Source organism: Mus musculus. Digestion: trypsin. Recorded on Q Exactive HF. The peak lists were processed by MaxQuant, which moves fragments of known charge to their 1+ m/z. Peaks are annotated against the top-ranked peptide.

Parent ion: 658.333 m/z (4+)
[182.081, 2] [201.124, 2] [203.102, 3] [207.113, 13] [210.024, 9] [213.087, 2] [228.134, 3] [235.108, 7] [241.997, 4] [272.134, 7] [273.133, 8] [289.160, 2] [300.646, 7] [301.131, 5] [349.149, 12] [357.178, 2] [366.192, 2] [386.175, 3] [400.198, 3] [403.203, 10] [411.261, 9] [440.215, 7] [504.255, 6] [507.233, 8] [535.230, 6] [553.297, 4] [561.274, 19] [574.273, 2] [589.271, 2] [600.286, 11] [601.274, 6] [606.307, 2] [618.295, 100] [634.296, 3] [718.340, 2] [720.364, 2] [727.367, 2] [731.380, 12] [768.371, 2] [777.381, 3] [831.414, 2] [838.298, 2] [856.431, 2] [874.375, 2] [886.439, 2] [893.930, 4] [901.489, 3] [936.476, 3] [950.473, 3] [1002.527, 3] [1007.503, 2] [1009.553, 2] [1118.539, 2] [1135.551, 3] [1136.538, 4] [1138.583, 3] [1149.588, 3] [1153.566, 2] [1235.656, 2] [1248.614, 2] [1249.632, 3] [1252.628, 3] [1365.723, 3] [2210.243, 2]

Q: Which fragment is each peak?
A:
207.113  a2+
213.087  internal PD
228.134  internal VQ
235.108  b2+
272.134  y2-NH3+
273.133  internal NW-CO
289.160  y2+
300.646  y6-H2O++
301.131  internal NW
349.149  b3+
357.178  internal VQE
366.192  y7++
386.175  y3-NH3+
400.198  internal NWV
403.203  y3+
504.255  y4+
507.233  a4+
535.230  b4+
561.274  y5+
600.286  y6-H2O+
601.274  y6-NH3+
606.307  a5+
618.295  y6+
634.296  b5+
731.380  y7+
874.375  b7-NH3+
893.930  b15++
901.489  y9+
950.473  b16++
1002.527  y10+
1149.588  y11+

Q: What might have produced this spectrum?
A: YANWVQEKPDHLFTGLIGGTNNR [confident, 99%]